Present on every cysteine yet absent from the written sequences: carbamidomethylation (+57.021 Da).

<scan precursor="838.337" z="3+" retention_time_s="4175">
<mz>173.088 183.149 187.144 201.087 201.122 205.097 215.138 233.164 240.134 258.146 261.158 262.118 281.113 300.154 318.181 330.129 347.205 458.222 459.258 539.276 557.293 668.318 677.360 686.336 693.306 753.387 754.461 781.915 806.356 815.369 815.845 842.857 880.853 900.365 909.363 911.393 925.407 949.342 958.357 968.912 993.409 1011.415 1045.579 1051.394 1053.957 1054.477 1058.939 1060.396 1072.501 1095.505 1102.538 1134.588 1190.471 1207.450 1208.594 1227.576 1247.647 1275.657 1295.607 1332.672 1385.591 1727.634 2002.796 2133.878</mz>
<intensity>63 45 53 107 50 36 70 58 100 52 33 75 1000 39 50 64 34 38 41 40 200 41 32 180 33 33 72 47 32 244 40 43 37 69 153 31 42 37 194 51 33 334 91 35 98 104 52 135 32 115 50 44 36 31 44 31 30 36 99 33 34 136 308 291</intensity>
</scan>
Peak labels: y2 +FD at 281.113, b2 +AE at 201.087, b3 +E at 330.129, b4 +K at 458.222, b5 +V at 557.293, b6 +E at 686.336, b7 +E at 815.369, b9 +KE at 1072.501, b14 at 1727.634, b16^2 +MG at 958.357, b18^2 +FG at 1060.396, b20^2 +LF at 1190.471, b5-H2O at 539.276, b6-H2O at 668.318, b12-H3PO4 at 1385.591, b12-H3PO4^2 at 693.306, b15-H3PO4^2 at 880.853, b16-H3PO4^2 at 909.363, b16-H2O^2 at 949.342, b18-H3PO4^2 at 1011.415, b18-H2O^2 at 1051.394, internal-GF at 205.097, internal-LF-CO at 233.164, internal-LF at 261.158, internal-GFG at 262.118, internal-FGL at 318.181
Candidate sequences: {"AEEKVEEKEES(ph)DEDMGFGLFD": "95%"}
Theoretical neutral mass: 2511.9877 Da
Backbone bonds with an ion: 12 of 20
Source protein: Large ribosomal subunit protein P1 (SMACR_05520, A0A8S8ZTY9)
Residues: 89-109
Neutral mass: 2511.989 Da
Order not shown by the fragments: A1-E2, K8-E9, E10-D14, M15-G16, F17-G18

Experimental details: Sample from Sordaria macrospora. Conditions of this sample: strain: R19027 (wild type); genotype: wild type; genome: PRJNA391581; material: mycelium; time: 7 days; medium: BMM liquid medium; method: trypsin digestion, pH 8. The proteins had been digested by trypsin.